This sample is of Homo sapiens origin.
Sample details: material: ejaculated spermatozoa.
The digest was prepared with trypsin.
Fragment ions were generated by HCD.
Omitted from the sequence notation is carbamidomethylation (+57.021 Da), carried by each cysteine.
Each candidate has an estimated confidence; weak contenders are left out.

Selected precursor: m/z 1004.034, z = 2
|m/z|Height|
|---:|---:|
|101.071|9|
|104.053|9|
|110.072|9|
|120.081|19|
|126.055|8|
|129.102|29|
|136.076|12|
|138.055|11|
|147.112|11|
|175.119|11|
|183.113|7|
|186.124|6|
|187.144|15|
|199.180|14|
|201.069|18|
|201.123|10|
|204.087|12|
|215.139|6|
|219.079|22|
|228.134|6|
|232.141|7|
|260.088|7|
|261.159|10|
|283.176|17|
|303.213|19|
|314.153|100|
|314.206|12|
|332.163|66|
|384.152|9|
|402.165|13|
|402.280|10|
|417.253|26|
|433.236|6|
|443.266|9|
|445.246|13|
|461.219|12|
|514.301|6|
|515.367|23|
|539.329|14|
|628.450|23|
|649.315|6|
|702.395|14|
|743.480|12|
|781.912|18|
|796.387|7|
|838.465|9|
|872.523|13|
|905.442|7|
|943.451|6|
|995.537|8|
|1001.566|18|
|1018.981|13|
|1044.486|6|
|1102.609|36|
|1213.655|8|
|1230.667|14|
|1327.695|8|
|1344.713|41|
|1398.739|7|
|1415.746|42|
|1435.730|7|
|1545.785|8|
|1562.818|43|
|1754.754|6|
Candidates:
  MSLIFANQTEEDILVRK [99%]
Theoretical neutral mass: 2006.0507 Da
Share of listed intensity explained: 69%
Bonds covered: 15 of 16
Measured neutral mass: 2006.053 Da
Order taken from the database: M1-S2
Explained peaks: imm(Q) at 101.071, imm(M) at 104.053, imm(F) at 120.081, y1-H2O at 129.102, y1 at 147.112, int. SL-H2O at 183.113, b2-H2O at 201.069, int. SL at 201.123, b2 at 219.079, int. IF at 261.159, y2 at 303.213, b3-H2O at 314.153, int. SLI at 314.206, b3 at 332.163, y3 at 402.280, a4 at 417.253, b4 at 445.246, y4 at 515.367, y5 at 628.450, y6 at 743.480, y13 2+ at 781.912, y7 at 872.523, y8 at 1001.566, y9 at 1102.609, y10 at 1230.667, y11-NH3 at 1327.695, y11 at 1344.713, y12 at 1415.746, y13-NH3 at 1545.785, y13 at 1562.818